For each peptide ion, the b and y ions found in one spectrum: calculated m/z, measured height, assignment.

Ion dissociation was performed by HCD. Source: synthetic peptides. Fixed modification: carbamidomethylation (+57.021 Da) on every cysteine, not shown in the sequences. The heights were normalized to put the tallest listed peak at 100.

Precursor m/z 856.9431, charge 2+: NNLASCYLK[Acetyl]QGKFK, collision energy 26
147.113	8 = y1
229.093	99 = b2
294.181	23 = y2
342.177	86 = b3
413.214	25 = b4
422.276	3 = y3
479.298	28 = y4
500.246	6 = b5
607.356	24 = y5
650.840	13 = y10++
660.277	3 = b6
686.358	19 = y11++
742.900	36 = y12++
777.462	32 = y6
799.922	18 = y13++
823.340	3 = b7
890.546	23 = y7
936.424	5 = b8
1053.609	27 = y8
1106.530	7 = b9
1213.640	30 = y9
1234.589	5 = b10
1291.610	2 = b11
1300.672	100 = y10
1371.709	85 = y11
1484.793	12 = y12
1566.773	3 = b13

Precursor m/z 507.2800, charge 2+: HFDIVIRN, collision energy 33
285.135	41 = b2
400.162	7 = b3
402.246	3 = y3
501.314	10 = y4
513.246	3 = b4
612.314	3 = b5
614.398	33 = y5
729.425	95 = y6
876.494	100 = y7

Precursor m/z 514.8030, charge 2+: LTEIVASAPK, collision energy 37
147.113	14 = y1
215.139	35 = b2
244.166	100 = y2
286.674	1 = y6++
315.203	22 = y3
344.182	18 = b3
402.235	23 = y4
457.266	1 = b4
473.272	37 = y5
572.340	43 = y6
685.424	24 = y7
814.467	22 = y8
915.515	11 = y9